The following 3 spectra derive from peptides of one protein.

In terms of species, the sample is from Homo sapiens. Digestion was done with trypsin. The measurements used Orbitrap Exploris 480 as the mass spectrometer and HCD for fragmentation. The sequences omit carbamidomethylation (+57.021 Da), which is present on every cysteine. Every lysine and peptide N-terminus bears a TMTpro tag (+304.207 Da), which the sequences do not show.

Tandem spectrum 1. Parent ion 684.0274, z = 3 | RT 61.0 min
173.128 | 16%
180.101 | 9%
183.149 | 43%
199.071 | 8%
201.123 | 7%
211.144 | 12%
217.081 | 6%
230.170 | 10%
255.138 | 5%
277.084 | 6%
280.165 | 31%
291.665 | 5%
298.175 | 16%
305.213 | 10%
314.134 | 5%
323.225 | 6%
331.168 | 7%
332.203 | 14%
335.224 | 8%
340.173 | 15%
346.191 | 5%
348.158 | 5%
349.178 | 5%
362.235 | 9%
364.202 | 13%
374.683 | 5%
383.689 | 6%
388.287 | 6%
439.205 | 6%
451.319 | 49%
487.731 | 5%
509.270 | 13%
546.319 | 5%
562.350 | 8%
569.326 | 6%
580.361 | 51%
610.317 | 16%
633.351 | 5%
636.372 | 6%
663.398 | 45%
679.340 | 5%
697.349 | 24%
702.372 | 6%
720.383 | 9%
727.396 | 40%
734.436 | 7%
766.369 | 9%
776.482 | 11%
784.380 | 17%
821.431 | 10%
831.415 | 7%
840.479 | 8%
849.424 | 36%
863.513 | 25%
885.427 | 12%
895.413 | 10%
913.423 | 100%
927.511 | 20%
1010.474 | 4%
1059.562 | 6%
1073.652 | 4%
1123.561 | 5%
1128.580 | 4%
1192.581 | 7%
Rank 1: GM[Oxidation]TSSEPISIM[Oxidation]EK
Reliability: 99%
Ions assigned:
- y1, 451.319
- y2, 580.361
- y3, 727.396
- y3 2+, 364.202
- y4, 840.479
- y5, 927.511
- y7 2+, 569.326
- b1, 362.235
- b2, 509.270
- b3, 610.317
- b4, 697.349
- b5, 784.380
- b6, 913.423
- b7, 1010.474
- b8, 1123.561
- y2-H2O, 562.350
- y3-CH4SO, 663.398
- y3-CH4SO 2+, 332.203
- y4-CH4SO, 776.482
- y5-CH4SO, 863.513
- y7-CH4SO, 1073.652
- b3-CH4SO, 546.319
- b4-CH4SO, 633.351
- b4-H2O, 679.340
- b5-CH4SO, 720.383
- b5-H2O, 766.369
- b6-CH4SO, 849.424
- b6-H2O, 895.413
- b8-CH4SO, 1059.562
- b9-H2O, 1192.581
- a6, 885.427
- internal-IS-CO, 173.128
- internal-PI-CO, 183.149
- internal-SE-H2O, 199.071
- internal-IS, 201.123
- internal-PI, 211.144
- internal-SE, 217.081
- internal-M[Oxidation]E, 277.084
- internal-PIS-H2O, 280.165
- internal-PIS, 298.175
- internal-SEP, 314.134
- internal-SIM[Oxidation], 348.158
- tag ion, 305.213

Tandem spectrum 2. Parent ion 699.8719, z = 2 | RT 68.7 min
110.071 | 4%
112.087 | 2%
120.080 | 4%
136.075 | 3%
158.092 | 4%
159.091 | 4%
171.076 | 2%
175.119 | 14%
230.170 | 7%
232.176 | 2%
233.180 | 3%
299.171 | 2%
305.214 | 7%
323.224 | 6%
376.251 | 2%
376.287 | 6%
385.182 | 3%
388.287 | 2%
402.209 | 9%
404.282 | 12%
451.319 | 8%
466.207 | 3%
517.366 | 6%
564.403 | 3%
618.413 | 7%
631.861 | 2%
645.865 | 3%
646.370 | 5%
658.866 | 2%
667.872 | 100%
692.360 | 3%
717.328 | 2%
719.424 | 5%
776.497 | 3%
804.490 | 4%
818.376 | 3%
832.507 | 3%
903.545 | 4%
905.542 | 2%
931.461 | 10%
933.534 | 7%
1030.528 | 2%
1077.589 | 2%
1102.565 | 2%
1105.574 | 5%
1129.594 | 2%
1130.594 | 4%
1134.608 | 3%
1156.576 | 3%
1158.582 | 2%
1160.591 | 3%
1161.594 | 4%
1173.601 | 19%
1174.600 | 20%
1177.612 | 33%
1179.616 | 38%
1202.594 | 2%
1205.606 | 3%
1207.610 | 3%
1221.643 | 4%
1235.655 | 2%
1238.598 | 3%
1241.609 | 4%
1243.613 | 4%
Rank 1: VLTWESGM[Oxidation]R
Reliability: 99%
Ions assigned:
- y1, 175.119
- y4, 466.207
- b1, 404.282
- b2, 517.366
- b3, 618.413
- b4, 804.490
- b5, 933.534
- b7, 1077.589
- y1-NH3, 158.092
- y4-CH4SO, 402.209
- y6-CH4SO, 717.328
- y7-CH4SO, 818.376
- y8-CH4SO, 931.461
- a1, 376.287
- a4, 776.497
- a5, 905.542
- p-CH4SO 2+, 667.872
- imm R-NH3, 112.087
- imm W, 159.091
- tag ion, 305.214

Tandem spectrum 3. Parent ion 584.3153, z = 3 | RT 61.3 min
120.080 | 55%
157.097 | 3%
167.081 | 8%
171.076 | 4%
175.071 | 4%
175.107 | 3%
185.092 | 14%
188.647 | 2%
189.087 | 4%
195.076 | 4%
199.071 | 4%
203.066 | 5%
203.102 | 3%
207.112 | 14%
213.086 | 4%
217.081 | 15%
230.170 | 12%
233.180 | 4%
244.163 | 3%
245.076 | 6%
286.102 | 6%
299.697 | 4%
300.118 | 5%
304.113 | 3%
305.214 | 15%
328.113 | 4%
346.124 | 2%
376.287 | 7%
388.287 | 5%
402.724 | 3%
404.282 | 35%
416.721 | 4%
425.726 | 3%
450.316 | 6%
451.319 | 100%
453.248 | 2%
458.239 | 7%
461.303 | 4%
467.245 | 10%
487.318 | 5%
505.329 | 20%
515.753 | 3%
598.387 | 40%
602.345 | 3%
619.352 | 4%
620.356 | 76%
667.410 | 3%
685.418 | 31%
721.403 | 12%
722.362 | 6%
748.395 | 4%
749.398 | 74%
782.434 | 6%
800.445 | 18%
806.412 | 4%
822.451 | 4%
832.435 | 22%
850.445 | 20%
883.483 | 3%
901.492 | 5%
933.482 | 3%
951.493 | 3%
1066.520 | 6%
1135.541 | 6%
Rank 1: VTDETTDSFK
Reliability: 99%
Ions assigned:
- y1, 451.319
- y2, 598.387
- y2 2+, 299.697
- y3, 685.418
- y4, 800.445
- y5, 901.492
- b1, 404.282
- b2, 505.329
- b3, 620.356
- b4, 749.398
- b5, 850.445
- b6, 951.493
- b7, 1066.520
- y3-H2O, 667.410
- y4-H2O, 782.434
- y5-H2O, 883.483
- b2-H2O, 487.318
- b3-H2O, 602.345
- b5-H2O, 832.435
- b6-H2O, 933.482
- b8-H2O, 1135.541
- a1, 376.287
- a4, 721.403
- a5, 822.451
- internal-DS-CO, 175.071
- internal-TT-CO, 175.107
- internal-TT-H2O, 185.092
- internal-TD-CO, 189.087
- internal-TD-H2O, 199.071
- internal-DS, 203.066
- internal-TT, 203.102
- internal-TD, 217.081
- internal-DE, 245.076
- internal-TDS-H2O, 286.102
- internal-TDS, 304.113
- internal-TDE-H2O, 328.113
- internal-TDE, 346.124
- imm F, 120.080
- tag ion, 305.214

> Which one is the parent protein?
Collagen alpha-1(XII) chain (COL12A1, Q99715).